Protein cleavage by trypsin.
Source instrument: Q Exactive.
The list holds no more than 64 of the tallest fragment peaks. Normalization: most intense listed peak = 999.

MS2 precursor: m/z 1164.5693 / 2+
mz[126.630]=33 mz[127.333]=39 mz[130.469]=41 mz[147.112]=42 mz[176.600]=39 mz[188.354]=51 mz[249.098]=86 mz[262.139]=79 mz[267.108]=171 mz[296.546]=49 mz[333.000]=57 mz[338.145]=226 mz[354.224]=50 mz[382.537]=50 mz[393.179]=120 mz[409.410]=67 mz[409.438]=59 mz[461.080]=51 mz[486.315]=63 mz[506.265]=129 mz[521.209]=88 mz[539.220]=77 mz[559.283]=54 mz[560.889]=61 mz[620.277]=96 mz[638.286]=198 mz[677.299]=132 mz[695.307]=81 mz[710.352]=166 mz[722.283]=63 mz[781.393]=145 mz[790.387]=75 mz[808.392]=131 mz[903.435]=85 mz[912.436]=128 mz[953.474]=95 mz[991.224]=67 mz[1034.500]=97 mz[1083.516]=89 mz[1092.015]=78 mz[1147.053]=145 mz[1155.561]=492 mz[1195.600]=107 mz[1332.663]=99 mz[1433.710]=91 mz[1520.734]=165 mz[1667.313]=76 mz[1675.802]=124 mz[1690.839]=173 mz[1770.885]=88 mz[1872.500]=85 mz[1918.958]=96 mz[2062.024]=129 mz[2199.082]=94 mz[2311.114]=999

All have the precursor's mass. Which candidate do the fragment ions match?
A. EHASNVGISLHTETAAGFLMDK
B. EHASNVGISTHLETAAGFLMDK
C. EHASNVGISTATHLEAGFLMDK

Answer: B

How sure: confident
Matched peaks: [(1155.561, "precursor-H2O²⁺"), (338.145, "b3"), (638.286, "b6"), (1690.839, "y16"), (267.108, "b2"), (710.352, "y6"), (1520.734, "y14"), (781.393, "y7"), (677.299, "b7-H2O"), (808.392, "b8"), (506.265, "y4"), (2062.024, "y20"), (1675.802, "b17"), (393.179, "y3"), (1195.600, "y11"), (1332.663, "y12"), (620.277, "b6-H2O"), (953.474, "y9"), (2199.082, "y21"), (1433.710, "y13"), (521.209, "b5-H2O"), (249.098, "b2-H2O"), (695.307, "b7"), (262.139, "y2"), (539.220, "b5"), (790.387, "b8-H2O"), (147.112, "y1")]